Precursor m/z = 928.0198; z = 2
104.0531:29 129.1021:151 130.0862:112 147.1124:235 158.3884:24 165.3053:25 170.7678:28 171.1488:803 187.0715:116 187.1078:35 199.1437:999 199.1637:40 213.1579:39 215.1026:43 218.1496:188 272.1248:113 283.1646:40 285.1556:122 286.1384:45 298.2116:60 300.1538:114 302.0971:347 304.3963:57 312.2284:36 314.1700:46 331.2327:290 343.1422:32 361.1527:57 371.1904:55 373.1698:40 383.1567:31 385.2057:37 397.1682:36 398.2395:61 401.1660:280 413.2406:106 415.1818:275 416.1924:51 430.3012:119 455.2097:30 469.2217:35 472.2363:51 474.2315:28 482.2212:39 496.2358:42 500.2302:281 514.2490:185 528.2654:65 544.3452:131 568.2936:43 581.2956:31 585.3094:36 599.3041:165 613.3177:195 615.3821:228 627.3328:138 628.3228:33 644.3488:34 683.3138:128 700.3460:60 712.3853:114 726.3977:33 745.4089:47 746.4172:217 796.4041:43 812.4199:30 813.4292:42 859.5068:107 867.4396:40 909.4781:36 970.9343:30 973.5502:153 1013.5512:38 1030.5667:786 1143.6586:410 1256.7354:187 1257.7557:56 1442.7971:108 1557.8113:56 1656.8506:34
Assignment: VVVDGELLGNLMANVLAK
Match probability: 99%
Monoisotopic mass: 1854.0285 Da | Bonds covered: 15 of 17 | Source protein: Uncharacterized protein (PCOR1329_LOCUS12825, A0ABN9QKU8) | Neutral mass: 1854.025 Da
Peak assignments: 147.1124 (y1) | 218.1496 (y2) | 331.2327 (y3) | 430.3012 (y4) | 544.3452 (y5) | 615.3821 (y6) | 746.4172 (y7) | 859.5068 (y8) | 973.5502 (y9) | 1030.5667 (y10) | 1143.6586 (y11) | 1256.7354 (y12) | 1442.7971 (y14) | 1557.8113 (y15) | 199.1437 (b2) | 298.2116 (b3) | 413.2406 (b4) | 599.3041 (b6) | 712.3853 (b7) | 129.1021 (y1-H2O) | 130.0862 (y1-NH3) | 1013.5512 (y10-NH3) | 581.2956 (b6-H2O) | 171.1488 (a2) | 187.0715 (GE internal) | 187.1078 (VD-CO internal) | 213.1579 (VL internal) | 215.1026 (VD internal) | 272.1248 (VDG internal) | 285.1556 (LGN internal) | 300.1538 (GEL internal) | 302.0971 (DGE internal) | 314.1700 (VVD internal) | 371.1904 (VVDG internal) | 398.2395 (LLGN internal) | 401.1660 (VDGE internal) | 415.1818 (DGEL internal) | 416.1924 (GNLM internal) | 104.0531 (immonium M)

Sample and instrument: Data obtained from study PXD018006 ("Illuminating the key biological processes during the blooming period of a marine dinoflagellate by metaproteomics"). Sample organism: Prorocentrum donghaiense. Peptides were generated by digestion with trypsin. Precursors were fragmented using HCD; instrument: Q Exactive HF.